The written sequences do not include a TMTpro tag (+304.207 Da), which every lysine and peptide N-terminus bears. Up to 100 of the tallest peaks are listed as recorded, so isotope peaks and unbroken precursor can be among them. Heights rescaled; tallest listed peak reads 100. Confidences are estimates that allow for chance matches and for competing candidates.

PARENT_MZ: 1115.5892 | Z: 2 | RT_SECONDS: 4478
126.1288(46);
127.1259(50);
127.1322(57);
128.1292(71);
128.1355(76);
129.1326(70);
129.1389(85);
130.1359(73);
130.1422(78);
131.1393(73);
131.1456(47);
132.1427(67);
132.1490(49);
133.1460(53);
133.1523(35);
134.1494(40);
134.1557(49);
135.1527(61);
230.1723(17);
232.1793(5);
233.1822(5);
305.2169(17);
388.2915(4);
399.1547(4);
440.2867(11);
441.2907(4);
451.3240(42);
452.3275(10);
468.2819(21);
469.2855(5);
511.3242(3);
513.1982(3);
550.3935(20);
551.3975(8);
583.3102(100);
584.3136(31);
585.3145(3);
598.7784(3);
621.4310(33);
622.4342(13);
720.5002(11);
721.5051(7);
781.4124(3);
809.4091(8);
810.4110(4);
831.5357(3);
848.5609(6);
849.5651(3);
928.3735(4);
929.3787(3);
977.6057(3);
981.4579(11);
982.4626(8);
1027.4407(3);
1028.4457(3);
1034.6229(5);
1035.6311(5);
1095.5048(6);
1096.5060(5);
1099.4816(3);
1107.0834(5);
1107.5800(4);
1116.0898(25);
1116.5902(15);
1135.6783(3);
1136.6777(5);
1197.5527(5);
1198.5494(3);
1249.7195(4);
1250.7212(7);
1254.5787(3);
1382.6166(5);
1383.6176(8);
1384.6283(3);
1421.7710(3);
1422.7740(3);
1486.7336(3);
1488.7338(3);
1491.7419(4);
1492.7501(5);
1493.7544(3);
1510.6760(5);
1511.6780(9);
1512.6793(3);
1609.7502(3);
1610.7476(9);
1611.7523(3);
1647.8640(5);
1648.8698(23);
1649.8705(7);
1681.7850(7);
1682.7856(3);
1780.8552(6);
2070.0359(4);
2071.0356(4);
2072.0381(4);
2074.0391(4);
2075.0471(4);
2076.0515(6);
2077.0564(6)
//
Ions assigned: y1 451.3240, y2 550.3935, y3 621.4310, y4 720.5002, y5 848.5609, y6 977.6057, y7 1034.6229, y8 1135.6783, y9 1249.7195, y11 1421.7710, y13 1647.8640, b1 468.2819, b2 583.3102, b4 809.4091, b6 981.4579, b7 1095.5048, b10 1382.6166, b11 1510.6760, b12 1609.7502, y5-NH3 831.5357, a1 440.2867, a4 781.4124, p-NH3^2 1107.0834, int(DPEG) 399.1547, int(PEGDN) 513.1982, intact tag 305.2169, reporter ion 126.1288, reporter ion 127.1259, reporter ion 127.1322, reporter ion 128.1292, reporter ion 128.1355, reporter ion 129.1326, reporter ion 129.1389, reporter ion 130.1359, reporter ion 130.1422, reporter ion 131.1393, reporter ion 131.1456, reporter ion 132.1427, reporter ion 132.1490, reporter ion 133.1460, reporter ion 133.1523, reporter ion 134.1494, reporter ion 134.1557, reporter ion 135.1527, a1 iso1 441.2907, y1 iso1 452.3275, b1 iso1 469.2855, y2 iso1 551.3975, b2 iso1 584.3136, b2 iso2 585.3145, y3 iso1 622.4342, y4 iso1 721.5051, b4 iso1 810.4110, y5 iso1 849.5651, b6 iso1 982.4626, y7 iso1 1035.6311, b7 iso1 1096.5060, p-NH3^2 iso1 1107.5800, b10 iso1 1383.6176, b10 iso2 1384.6283, y11 iso1 1422.7740
Proposed peptide: YDPEGDNTGEQVAVK (prob. 99%)
PTMs: only the fixed ones
Monoisotopic mass: 2229.1410 Da
Intensity explained: 87%
Backbone bonds with an ion: 12 of 14
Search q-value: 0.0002

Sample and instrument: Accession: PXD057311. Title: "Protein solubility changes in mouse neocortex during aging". Sample species: Mus musculus. enzyme=trypsin. Note that the data were acquired on Orbitrap Exploris 480 with HCD fragmentation.